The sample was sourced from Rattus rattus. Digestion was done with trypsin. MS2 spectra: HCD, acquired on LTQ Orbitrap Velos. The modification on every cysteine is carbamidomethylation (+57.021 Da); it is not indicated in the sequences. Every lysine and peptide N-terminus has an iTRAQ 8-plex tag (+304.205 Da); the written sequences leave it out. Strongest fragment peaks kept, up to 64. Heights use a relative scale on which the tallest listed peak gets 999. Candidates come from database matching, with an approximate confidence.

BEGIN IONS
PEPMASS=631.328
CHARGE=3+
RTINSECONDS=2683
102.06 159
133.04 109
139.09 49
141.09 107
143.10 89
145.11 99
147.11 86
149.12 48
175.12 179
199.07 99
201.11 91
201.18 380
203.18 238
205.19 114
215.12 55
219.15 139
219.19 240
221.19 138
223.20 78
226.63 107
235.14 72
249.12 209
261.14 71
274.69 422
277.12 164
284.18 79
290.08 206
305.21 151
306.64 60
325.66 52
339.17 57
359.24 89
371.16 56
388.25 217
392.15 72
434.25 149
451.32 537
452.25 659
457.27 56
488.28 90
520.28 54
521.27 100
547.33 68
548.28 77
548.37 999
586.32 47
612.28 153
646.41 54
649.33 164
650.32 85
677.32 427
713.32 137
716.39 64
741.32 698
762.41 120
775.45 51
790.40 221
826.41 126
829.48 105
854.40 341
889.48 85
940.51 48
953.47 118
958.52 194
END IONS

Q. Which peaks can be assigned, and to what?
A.
451.32 → y1
548.37 → y2
274.69 → y2^2
452.25 → b1
612.28 → b2
741.32 → b3
854.40 → b4
953.47 → b5
548.28 → b2-CH4SO
677.32 → b3-CH4SO
790.40 → b4-CH4SO
889.48 → b5-CH4SO
713.32 → a3
826.41 → a4
392.15 → internal FED
102.06 → imm E
133.04 → imm C(cam)
305.21 → tag ion

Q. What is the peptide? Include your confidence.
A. M(ox)CEIVFEDPK
ID confidence: 99%

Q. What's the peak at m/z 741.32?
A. The identity of the m/z 741.32 peak is b3: the first 3 residues (MCE), charge 1+.

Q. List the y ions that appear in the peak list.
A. y1 and y2.

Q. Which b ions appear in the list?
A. b1, b2, b3, b4 and b5.

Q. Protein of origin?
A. Bifunctional glutamate/proline--tRNA ligase (Eprs1, A0A8I6GJ92, Rattus norvegicus), residues 1258 to 1267; number of other genes with the same peptide: 1.